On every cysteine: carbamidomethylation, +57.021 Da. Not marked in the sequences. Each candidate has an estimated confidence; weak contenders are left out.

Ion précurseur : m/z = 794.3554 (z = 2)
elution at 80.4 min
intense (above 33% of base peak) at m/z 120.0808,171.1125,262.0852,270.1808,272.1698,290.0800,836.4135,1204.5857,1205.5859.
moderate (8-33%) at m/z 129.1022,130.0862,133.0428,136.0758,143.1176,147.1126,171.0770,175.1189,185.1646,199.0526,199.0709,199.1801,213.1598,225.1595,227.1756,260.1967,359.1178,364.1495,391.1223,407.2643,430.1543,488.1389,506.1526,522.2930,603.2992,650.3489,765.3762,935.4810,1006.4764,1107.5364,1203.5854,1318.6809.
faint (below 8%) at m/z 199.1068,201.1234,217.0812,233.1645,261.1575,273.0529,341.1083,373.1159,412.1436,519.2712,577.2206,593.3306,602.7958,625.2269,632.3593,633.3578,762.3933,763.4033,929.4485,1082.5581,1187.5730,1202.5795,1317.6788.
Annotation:
- immonium F, 120.08
- y1-H2O, 129.10
- y1-NH3, 130.09
- a1, 133.04
- y1, 147.11
- y2, 260.20
- a2, 262.09
- b2, 290.08
- int. N(deam)GAD, 359.12
- int. TDF, 364.15
- b3-H2O, 373.12
- y3, 407.26
- b4-H2O, 488.14
- b4, 506.15
- y4, 522.29
- y5, 593.33
- y6, 650.35
- y7, 765.38
- y8, 836.41
- y9, 935.48
- y10, 1082.56
Leading candidate: CETDFVAN(deam)GADFIK
Match probability: 99%
Chemical formula: C69H102N16O25S
Theoretical neutral mass: 1586.6923 Da
Precursor error: +2.5 ppm
Bonds covered: 11 of 13
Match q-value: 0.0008
Neutral mass: 1586.696 Da

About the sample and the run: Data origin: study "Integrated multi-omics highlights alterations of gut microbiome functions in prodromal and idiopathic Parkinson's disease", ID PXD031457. The sample: organism: human gut metagenome; material: feces. The digest was prepared with trypsin. The data come from Q Exactive HF.